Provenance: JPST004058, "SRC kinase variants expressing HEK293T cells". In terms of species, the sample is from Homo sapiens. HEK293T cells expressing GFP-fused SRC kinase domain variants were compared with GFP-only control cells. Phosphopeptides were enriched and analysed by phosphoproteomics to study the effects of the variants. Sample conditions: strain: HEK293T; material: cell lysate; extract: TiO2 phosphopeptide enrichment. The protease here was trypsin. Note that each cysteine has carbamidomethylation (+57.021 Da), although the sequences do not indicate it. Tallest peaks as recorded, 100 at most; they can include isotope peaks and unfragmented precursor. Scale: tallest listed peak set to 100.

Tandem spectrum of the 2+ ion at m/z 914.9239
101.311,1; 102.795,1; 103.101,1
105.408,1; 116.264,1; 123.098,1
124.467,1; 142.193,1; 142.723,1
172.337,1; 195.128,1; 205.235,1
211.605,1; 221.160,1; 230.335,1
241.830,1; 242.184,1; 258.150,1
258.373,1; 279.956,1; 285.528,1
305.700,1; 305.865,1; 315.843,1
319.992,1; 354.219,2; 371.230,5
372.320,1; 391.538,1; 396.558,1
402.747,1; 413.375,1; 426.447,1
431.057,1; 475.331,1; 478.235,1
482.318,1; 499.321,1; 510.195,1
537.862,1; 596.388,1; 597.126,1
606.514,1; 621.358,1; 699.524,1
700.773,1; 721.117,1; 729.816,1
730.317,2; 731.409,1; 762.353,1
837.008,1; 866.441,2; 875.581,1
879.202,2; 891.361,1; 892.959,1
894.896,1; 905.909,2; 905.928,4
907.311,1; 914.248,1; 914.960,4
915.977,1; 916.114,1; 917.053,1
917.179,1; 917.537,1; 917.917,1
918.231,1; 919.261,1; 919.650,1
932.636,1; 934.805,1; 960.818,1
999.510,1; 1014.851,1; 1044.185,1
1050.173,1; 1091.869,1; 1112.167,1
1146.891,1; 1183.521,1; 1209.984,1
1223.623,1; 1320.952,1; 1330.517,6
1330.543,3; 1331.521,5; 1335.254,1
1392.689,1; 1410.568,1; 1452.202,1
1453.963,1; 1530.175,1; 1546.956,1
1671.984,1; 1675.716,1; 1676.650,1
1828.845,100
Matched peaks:
1330.517	y10
729.816	y11^2 +K
258.150	b3 +GTV
371.230	b4 +I
499.321	b5 +K
596.388	b6 +P
905.928	precursor-H2O^2
1828.845	precursor
730.317	y11^2 isotope
1331.521	y10 isotope
Peptide: GTVIKPPVEEY[+79.9663]EEMK
Certainty: possible, 60%
Could also be: n/a
Neutral mass: 1827.833 Da